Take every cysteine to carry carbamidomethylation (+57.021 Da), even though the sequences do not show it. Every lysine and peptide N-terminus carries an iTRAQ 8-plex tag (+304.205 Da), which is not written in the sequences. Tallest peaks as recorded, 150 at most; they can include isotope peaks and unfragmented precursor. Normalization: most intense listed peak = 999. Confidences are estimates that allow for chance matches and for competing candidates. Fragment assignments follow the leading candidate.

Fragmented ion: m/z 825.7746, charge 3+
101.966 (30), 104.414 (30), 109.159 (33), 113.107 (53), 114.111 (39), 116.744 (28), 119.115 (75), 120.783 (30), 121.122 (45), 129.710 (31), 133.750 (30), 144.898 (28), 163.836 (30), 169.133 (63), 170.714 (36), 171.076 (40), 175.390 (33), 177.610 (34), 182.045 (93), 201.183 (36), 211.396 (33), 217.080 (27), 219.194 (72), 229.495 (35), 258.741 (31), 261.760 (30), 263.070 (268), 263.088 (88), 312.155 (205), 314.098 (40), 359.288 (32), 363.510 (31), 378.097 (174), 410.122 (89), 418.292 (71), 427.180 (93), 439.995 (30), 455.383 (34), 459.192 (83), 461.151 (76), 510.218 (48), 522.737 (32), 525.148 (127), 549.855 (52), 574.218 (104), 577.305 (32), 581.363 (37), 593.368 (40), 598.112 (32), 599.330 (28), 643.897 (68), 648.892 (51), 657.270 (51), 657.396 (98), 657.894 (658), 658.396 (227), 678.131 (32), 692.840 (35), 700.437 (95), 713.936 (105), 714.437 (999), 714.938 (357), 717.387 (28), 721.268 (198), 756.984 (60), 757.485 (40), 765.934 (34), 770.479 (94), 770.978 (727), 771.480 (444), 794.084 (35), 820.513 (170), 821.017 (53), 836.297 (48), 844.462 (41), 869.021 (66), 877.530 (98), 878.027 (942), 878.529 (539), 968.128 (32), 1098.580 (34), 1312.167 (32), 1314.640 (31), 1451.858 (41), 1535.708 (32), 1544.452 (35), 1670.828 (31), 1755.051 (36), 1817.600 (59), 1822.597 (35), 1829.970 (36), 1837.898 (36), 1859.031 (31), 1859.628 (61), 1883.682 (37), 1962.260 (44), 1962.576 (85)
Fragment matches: 263.088 y2+ +DE | 410.122 y3+ +M(ox) | 525.148 y4+ +D | 721.268 y6+ +PV | 836.297 y7+ +D | 418.292 b1+ +L | 549.855 b4++ +KTF | 657.894 b6++ +SE | 714.437 b7++ +L | 770.978 b8++ +L | 820.513 b9++ +V | 1755.051 b10+ +D | 878.027 b10++ | 461.151 y4-CH4SO+ | 657.270 y6-CH4SO+ | 648.892 b6-H2O++ | 869.021 b10-H2O++ | 217.080 internal-SE | 263.070 internal-DM(ox) | 312.155 internal-VDP | 378.097 internal-DM(ox)D | 427.180 internal-DPVD | 459.192 internal-PVDM(ox) | 574.218 internal-PVDM(ox)D | 113.107 reporter | 114.111 reporter | 119.115 reporter | 121.122 reporter | 658.396 b6++ M+1 | 714.938 b7++ M+1 | 771.480 b8++ M+1 | 821.017 b9++ M+1 | 878.529 b10++ M+1
Putative peptide: LKTFSELLVDPVDM(ox)DE [0.99]
Elemental formula: C96[13C]14H179N23[15N]2O36S
Theoretical neutral mass: 2474.3076 Da
Bonds covered: 10 of 15
Order taken from the database: K2-F4, S5-E6, P11-V12, D15-E16

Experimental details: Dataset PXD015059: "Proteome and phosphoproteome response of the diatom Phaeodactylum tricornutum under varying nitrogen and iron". The specimen is from Phaeodactylum tricornutum. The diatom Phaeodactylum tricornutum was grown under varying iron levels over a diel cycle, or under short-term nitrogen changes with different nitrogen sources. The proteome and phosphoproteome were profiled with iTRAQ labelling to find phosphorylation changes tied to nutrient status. Conditions of this sample: material: cells; fraction: fraction 1. MS/MS acquired on LTQ Orbitrap Velos.